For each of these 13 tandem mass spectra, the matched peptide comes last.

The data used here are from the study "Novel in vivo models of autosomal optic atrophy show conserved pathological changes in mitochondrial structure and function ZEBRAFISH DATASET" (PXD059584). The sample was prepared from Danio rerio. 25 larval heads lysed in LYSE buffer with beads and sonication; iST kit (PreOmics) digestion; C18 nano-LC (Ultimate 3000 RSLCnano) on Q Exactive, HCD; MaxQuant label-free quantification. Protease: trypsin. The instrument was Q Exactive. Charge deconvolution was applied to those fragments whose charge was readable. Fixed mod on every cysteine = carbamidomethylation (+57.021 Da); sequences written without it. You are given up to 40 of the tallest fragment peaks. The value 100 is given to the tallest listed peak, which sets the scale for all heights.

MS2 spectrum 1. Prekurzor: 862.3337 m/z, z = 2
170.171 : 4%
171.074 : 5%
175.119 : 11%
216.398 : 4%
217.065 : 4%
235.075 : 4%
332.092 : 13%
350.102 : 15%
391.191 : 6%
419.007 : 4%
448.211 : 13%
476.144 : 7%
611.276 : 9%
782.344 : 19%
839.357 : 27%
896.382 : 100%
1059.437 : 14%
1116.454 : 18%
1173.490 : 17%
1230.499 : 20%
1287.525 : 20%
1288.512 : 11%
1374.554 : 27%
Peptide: DSM(+15.99)SGGGGYGGGGGYGSER
Probability: 0.99
Fragment annotation: 175.12 y1 | 217.07 SM(+15.99)-H2O internal | 235.08 SM(+15.99) internal | 332.09 b3-H2O | 350.10 b3 | 391.19 y3 | 448.21 y4 | 476.14 b5-H2O | 611.28 y5 | 782.34 y8 | 839.36 y9 | 896.38 y10 | 1059.44 y11 | 1116.45 y12 | 1173.49 y13 | 1230.50 y14 | 1287.53 y15 | 1374.55 y16

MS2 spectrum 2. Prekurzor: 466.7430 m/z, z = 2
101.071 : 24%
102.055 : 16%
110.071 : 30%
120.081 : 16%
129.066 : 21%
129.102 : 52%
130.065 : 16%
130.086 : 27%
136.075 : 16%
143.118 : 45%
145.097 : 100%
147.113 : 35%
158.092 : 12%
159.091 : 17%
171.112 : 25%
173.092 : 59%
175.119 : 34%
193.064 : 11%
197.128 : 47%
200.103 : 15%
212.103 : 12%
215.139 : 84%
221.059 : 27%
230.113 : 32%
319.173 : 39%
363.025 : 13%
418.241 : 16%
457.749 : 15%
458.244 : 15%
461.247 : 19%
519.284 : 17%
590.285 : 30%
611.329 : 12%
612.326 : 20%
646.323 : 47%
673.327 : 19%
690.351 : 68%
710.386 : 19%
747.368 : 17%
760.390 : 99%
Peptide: TAGLENTAR
Probability: 0.99
Fragment annotation: 102.06 Imm-E | 145.10 a2 | 158.09 y1-NH3 | 173.09 b2 | 175.12 y1 | 212.10 b3-H2O | 230.11 b3 | 461.25 y4 | 590.29 y5 | 760.39 y7

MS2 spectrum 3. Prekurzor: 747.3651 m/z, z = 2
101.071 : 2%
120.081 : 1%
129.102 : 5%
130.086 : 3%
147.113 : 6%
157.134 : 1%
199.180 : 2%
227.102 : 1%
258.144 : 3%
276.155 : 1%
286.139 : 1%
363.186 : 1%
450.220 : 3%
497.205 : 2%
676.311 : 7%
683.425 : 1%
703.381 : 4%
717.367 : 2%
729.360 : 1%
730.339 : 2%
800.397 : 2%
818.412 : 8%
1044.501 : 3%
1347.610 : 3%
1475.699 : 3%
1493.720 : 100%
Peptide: FRGGEVATPESSEK
Probability: 0.90
Fragment annotation: 120.08 Imm-F | 129.10 y1-H2O | 130.09 y1-NH3 | 147.11 y1 | 258.14 y2-H2O | 276.16 y2 | 286.14 GEV internal | 363.19 y3 | 450.22 y4 | 676.31 y6 | 717.37 b7 | 800.40 b8-H2O | 818.41 b8 | 1044.50 b10 | 1347.61 b13 | 1493.72 prec

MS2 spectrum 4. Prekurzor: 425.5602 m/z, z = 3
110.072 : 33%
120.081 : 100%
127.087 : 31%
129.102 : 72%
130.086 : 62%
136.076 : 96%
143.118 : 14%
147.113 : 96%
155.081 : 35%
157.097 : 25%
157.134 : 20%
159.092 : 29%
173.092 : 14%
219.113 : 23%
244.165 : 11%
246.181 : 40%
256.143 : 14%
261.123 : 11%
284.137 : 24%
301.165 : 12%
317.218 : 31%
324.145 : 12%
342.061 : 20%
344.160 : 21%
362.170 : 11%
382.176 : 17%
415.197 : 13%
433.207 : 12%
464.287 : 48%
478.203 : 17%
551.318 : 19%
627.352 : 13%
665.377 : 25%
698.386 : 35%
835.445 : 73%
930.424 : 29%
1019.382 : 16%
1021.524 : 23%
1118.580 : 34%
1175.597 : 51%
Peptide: VGPWHFSFAVK
Probability: 0.99
Fragment annotation: 110.07 Imm-H | 120.08 Imm-F | 127.09 GP-CO internal | 129.10 a2 | 130.09 y1-NH3 | 147.11 y1 | 155.08 GP internal | 157.10 b2 | 159.09 Imm-W | 219.11 FA internal | 246.18 y2 | 256.14 PW-CO internal | 284.14 PW internal | 317.22 y3 | 324.15 WH internal | 382.18 FSF internal | 464.29 y4 | 551.32 y5 | 698.39 y6 | 835.45 y7 | 1021.52 y8 | 1118.58 y9 | 1175.60 y10

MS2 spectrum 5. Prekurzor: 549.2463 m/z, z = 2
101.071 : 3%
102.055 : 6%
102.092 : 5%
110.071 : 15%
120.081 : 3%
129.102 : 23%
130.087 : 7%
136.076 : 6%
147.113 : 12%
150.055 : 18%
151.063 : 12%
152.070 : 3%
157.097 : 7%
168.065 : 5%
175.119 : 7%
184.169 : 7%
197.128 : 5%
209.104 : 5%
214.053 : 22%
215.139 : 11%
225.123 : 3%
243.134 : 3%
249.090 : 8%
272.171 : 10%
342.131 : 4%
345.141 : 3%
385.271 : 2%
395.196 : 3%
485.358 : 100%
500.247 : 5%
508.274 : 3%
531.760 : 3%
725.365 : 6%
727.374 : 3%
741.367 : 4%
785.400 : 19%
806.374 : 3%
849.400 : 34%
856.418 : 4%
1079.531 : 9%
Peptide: TM(+15.99)PEDIM(+15.99)TK
Probability: 0.99
Fragment annotation: 102.06 Imm-E | 129.10 y1-H2O | 130.09 y1-NH3 | 147.11 y1 | 249.09 b2 | 395.20 y3 | 508.27 y4 | 785.40 y7-CH4SO | 849.40 y7

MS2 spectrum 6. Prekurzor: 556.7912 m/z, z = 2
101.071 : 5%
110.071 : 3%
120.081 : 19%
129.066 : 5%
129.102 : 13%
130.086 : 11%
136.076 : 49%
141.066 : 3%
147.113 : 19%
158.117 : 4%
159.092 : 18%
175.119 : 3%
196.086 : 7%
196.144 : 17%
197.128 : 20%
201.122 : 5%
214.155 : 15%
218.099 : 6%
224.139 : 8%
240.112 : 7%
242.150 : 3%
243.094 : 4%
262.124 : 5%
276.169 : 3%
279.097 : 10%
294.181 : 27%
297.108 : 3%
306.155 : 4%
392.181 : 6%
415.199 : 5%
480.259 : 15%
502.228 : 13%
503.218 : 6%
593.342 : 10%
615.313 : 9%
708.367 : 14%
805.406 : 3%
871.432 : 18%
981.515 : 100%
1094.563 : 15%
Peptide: QLYDIWFK
Probability: 0.99
Fragment annotation: 101.07 a1 | 120.08 Imm-F | 129.10 y1-H2O | 130.09 y1-NH3 | 136.08 Imm-Y | 147.11 y1 | 159.09 Imm-W | 214.16 a2 | 224.14 b2-H2O | 242.15 b2 | 276.17 y2-H2O | 279.10 YD internal | 294.18 y2 | 392.18 LYD internal | 415.20 DIW internal | 480.26 y3 | 502.23 b4-H2O | 503.22 b4-NH3 | 593.34 y4 | 615.31 b5-H2O | 708.37 y5 | 871.43 y6

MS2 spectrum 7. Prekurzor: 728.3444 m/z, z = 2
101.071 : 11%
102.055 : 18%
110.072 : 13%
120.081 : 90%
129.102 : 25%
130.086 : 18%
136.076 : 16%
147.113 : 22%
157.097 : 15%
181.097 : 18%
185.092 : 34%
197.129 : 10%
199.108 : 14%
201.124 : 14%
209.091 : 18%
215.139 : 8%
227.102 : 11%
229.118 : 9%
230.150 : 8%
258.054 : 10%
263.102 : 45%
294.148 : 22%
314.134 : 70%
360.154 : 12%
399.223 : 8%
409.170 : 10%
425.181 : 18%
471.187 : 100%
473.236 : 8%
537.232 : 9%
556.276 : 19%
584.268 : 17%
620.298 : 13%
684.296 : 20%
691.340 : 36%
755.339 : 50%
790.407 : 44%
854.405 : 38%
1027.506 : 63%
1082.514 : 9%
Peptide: EPFDIVAFQDM(+15.99)K
Probability: 0.99
Fragment annotation: 101.07 Imm-Q | 102.06 a1 | 120.08 Imm-F | 129.10 y1-H2O | 130.09 y1-NH3 | 147.11 y1 | 199.11 a2 | 201.12 DI-CO internal | 209.09 b2-H2O | 227.10 b2 | 229.12 DI internal | 230.15 y2-CH4SO | 263.10 FD internal | 294.15 y2 | 360.15 PFD internal | 399.22 DIVA internal | 409.17 y3 | 471.19 b4-H2O | 473.24 y4-CH4SO | 537.23 y4 | 584.27 b5-H2O | 620.30 y5-CH4SO | 684.30 y5 | 691.34 y6-CH4SO | 755.34 y6 | 790.41 y7-CH4SO | 854.41 y7 | 1082.51 y9

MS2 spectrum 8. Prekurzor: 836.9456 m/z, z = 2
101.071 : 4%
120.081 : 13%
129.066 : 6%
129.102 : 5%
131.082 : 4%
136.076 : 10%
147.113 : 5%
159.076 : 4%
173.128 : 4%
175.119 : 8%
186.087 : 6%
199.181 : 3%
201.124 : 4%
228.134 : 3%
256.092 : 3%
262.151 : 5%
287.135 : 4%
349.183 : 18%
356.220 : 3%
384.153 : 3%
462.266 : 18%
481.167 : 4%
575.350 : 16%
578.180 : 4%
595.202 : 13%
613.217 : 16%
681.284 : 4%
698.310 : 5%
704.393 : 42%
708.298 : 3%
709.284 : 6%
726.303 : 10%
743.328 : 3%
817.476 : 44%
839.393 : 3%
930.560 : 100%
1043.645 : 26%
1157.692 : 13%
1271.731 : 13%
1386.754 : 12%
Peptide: GAGTDNNILIEILSSR
Probability: 0.99
Fragment annotation: 101.07 a2 | 129.07 b2 | 131.08 GT-CO internal | 159.08 GT internal | 173.13 LS-CO internal | 175.12 y1 | 186.09 b3 | 201.12 LS internal | 228.13 NI internal | 262.15 y2 | 287.14 b4 | 349.18 y3 | 356.22 LIE internal | 384.15 b5-H2O | 462.27 y4 | 575.35 y5 | 613.22 b7-NH3 | 704.39 y6 | 726.30 b8-NH3 | 743.33 b8 | 817.48 y7 | 839.39 b9-NH3 | 930.56 y8 | 1043.65 y9 | 1157.69 y10 | 1271.73 y11 | 1386.75 y12

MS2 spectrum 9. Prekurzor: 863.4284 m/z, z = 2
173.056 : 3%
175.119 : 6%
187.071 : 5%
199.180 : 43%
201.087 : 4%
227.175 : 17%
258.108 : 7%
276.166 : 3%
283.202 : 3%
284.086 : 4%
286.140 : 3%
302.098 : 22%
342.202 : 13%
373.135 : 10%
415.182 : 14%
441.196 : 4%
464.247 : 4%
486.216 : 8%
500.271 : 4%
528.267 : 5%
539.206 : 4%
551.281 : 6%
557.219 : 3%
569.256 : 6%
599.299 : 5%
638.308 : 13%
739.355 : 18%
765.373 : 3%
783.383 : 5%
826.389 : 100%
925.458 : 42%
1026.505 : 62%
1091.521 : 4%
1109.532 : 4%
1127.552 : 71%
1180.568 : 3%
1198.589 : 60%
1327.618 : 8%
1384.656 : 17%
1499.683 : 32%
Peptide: LLDGEATTVSTSSSTTR
Probability: 0.99
Fragment annotation: 173.06 DG internal | 175.12 y1 | 187.07 GE internal | 199.18 a2 | 201.09 EA internal | 227.18 b2 | 258.11 GEA internal | 276.17 y2 | 284.09 DGE-H2O internal | 286.14 LDG internal | 302.10 DGE internal | 342.20 b3 | 373.14 DGEA internal | 415.18 LDGE internal | 464.25 y4 | 500.27 a5 | 528.27 b5 | 551.28 y5 | 599.30 b6 | 638.31 y6 | 739.36 y7 | 783.38 b8-H2O | 826.39 y8 | 925.46 y9 | 1026.51 y10 | 1109.53 y11-H2O | 1127.55 y11 | 1180.57 y12-H2O | 1198.59 y12 | 1384.66 y14 | 1499.68 y15

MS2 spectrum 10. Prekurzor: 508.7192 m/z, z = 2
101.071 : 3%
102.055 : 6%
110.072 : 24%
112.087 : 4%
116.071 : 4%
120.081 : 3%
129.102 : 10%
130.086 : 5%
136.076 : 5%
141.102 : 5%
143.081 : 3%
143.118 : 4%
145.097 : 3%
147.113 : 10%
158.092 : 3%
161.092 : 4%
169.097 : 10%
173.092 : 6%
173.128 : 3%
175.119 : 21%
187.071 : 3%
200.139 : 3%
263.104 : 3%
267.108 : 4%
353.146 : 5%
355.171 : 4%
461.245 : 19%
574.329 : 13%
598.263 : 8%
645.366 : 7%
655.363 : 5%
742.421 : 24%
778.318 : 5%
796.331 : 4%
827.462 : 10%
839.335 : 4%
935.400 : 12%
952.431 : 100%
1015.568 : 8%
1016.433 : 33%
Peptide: RM(+15.99)DYMER
Probability: 0.85
Competing matches: something else, probability 0.15
Fragment annotation: 102.06 Imm-E | 112.09 Imm-R-NH3 | 136.08 Imm-Y | 158.09 y1-NH3 | 175.12 y1 | 355.17 b3-CH4SO | 598.26 y4 | 778.32 b6-CH4SO | 796.33 y6-CH4SO | 1016.43 prec

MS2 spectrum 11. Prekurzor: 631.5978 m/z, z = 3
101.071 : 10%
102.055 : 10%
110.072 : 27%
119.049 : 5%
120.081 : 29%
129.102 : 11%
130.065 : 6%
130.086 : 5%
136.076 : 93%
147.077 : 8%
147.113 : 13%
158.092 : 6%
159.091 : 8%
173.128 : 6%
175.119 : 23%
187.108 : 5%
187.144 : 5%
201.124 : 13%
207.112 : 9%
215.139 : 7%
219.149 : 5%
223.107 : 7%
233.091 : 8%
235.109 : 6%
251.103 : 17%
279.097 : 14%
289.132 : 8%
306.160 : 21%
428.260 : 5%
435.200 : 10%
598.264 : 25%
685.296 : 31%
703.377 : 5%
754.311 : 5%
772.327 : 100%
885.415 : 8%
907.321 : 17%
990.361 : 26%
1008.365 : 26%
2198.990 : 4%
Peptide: YDFDHNDTISSYEMR
Probability: 0.99
Fragment annotation: 102.06 Imm-E | 110.07 Imm-H | 120.08 Imm-F | 136.08 Imm-Y | 158.09 y1-NH3 | 173.13 IS-CO internal | 175.12 y1 | 187.14 TI-CO internal | 201.12 IS internal | 215.14 TI internal | 251.10 a2 | 279.10 b2 | 289.13 y2-NH3 | 306.16 y2 | 435.20 y3 | 598.26 y4 | 685.30 y5 | 754.31 y6-H2O | 772.33 y6 | 885.42 y7 | 907.32 b7 | 990.36 b8-H2O | 1008.37 b8

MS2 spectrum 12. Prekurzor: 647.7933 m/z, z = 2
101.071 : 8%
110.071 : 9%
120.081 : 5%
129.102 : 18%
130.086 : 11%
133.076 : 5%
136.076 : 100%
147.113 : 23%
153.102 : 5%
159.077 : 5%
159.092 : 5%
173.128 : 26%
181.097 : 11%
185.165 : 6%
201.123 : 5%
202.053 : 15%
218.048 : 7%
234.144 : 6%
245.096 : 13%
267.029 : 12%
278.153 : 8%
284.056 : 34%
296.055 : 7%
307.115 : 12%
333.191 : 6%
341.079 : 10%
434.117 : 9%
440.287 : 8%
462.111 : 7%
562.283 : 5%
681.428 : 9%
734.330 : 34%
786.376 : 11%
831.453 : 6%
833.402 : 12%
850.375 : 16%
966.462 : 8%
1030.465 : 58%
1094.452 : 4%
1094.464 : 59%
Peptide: SLPM(+15.99)GPSEWM(+15.99)K
Probability: 0.85
Competing matches: something else, probability 0.15
Fragment annotation: 129.10 y1-H2O | 130.09 y1-NH3 | 147.11 y1 | 159.09 Imm-W | 173.13 a2 | 201.12 b2 | 786.38 y7-CH4SO | 850.38 y7 | 1030.47 y9-CH4SO | 1094.46 y9

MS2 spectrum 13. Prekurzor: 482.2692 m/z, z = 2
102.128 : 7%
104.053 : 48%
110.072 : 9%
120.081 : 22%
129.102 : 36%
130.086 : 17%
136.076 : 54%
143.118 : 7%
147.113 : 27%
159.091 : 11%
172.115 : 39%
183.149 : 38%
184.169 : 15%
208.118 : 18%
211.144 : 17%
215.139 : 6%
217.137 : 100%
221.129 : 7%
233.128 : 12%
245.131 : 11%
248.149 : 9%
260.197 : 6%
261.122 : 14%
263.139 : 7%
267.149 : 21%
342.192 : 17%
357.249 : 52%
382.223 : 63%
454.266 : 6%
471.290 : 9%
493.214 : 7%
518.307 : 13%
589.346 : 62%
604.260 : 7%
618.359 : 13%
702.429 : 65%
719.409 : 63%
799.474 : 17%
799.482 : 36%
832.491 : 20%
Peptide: MLTFNPLK
Probability: 0.99
Fragment annotation: 104.05 Imm-M | 120.08 Imm-F | 129.10 y1-H2O | 130.09 y1-NH3 | 147.11 y1 | 217.14 a2 | 245.13 b2 | 260.20 y2 | 357.25 y3 | 454.27 y4-NH3 | 471.29 y4 | 618.36 y5 | 719.41 y6 | 832.49 y7